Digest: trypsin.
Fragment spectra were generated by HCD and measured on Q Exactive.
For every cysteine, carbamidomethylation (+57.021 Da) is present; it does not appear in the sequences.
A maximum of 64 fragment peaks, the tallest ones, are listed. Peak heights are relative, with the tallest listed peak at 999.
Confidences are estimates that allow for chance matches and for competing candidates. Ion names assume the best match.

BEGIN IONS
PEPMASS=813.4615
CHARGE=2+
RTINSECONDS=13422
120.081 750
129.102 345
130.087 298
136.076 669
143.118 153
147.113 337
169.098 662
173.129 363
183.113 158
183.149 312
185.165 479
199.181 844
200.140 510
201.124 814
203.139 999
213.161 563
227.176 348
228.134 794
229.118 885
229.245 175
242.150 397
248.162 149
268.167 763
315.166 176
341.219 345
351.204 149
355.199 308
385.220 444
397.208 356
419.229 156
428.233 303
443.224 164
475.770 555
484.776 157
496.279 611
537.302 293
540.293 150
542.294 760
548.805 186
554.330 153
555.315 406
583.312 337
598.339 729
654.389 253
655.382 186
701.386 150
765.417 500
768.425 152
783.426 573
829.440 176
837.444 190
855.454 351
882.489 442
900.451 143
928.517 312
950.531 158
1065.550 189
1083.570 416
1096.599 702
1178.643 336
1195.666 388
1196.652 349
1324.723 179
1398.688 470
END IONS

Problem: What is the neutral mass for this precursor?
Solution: Neutral mass: 1624.908 Da; formula: (m/z − 1.00728) × 2.

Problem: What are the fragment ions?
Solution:
* 203.139 = y2
* 229.118 = b2
* 201.124 = a2
* 268.167 = internal-PAV
* 496.279 = b5
* 783.426 = b8
* 765.417 = b8-H2O
* 882.489 = b9
* 1083.570 = b11
* 555.315 = a6
* 397.208 = b4
* 1196.652 = b12
* 341.219 = internal-IQV
* 583.312 = b6
* 1178.643 = b12-H2O
* 355.199 = internal-PAVS
* 1065.550 = b11-H2O
* 1324.723 = b13
* 315.166 = internal-NSI
* 443.224 = internal-NSIQ

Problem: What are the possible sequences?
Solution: VEPAVSSIVNSIQVLA (prob. 0.99)

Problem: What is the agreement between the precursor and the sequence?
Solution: The m/z calculates to 813.4591, so the error is +3.0 ppm.

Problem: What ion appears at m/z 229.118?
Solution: The ion at m/z 229.118 is b2, corresponding to the first 2 residues (VE), charge 1+.

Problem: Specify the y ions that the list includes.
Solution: y2.